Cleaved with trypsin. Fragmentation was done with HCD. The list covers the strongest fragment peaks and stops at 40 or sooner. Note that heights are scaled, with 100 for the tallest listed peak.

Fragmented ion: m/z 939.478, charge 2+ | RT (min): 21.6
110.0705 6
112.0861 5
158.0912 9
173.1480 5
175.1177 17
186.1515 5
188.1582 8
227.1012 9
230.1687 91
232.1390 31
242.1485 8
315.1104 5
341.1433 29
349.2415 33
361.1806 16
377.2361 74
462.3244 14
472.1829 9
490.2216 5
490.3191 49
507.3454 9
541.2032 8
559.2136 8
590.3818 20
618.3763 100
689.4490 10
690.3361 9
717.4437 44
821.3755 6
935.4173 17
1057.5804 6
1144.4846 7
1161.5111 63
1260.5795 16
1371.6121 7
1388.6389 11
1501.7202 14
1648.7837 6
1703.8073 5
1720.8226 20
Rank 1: (+229.16)-FIQVPENMSIEEGR [99%]
Modifications: a TMT 6/10/11-plex tag on the N-terminus
Formula: C79[13C]4H133N20[15N]O26S
Monoisotopic mass: 1876.9556 Da
Bond coverage: 11 of 13
Observed mass: 1876.941 Da
Residues the ladder does not order: P5-E6, S9-I10
Peak identities: immonium R-NH3 (112.0861), y1-NH3 (158.0912), y1 (175.1177), internal PE (227.1012), tag ion (230.1687), y2 (232.1390), internal IQ (242.1485), internal PEN (341.1433), a1 (349.2415), y3 (361.1806), b1 (377.2361), a2 (462.3244), internal PENM (472.1829), y4 (490.2216), b2 (490.3191), internal PENMS (559.2136), a3 (590.3818), b3 (618.3763), a4 (689.4490), y6 (690.3361), b4 (717.4437), y7 (821.3755), y8 (935.4173), b7 (1057.5804), y10-NH3 (1144.4846), y10 (1161.5111), y11 (1260.5795), y12-NH3 (1371.6121), y12 (1388.6389), y13 (1501.7202)